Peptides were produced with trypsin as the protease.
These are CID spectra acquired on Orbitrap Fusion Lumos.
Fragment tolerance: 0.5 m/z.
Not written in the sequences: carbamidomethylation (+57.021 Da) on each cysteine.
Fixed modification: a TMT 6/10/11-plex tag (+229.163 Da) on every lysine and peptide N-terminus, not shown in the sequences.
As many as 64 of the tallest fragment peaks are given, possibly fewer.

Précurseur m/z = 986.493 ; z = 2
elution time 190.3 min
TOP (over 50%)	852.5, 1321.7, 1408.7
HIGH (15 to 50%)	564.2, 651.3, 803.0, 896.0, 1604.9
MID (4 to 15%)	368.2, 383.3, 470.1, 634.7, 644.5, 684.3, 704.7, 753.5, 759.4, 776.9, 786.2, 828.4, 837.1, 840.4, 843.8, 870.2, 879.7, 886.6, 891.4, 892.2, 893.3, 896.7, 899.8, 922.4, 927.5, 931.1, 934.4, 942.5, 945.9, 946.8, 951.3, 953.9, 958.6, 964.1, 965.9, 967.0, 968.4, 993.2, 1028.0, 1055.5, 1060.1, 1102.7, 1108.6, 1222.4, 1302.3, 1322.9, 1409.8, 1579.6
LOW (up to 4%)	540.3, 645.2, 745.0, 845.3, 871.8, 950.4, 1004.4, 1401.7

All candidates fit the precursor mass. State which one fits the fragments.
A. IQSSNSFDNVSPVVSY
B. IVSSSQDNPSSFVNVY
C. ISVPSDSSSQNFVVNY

Option: A; peptide: IQSSNSFDNVSPVVSY.

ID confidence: almost certain
Peak labels: 1321.7 [b10], 1408.7 [b11], 651.3 [y6], 564.2 [y5], 1604.9 [b13], 1108.6 [b8], 1322.9 [b10 isotope], 1409.8 [b11 isotope], 368.2 [y3], 828.4 [b6-H2O], 759.4 [b5], 540.3 [b3-H2O]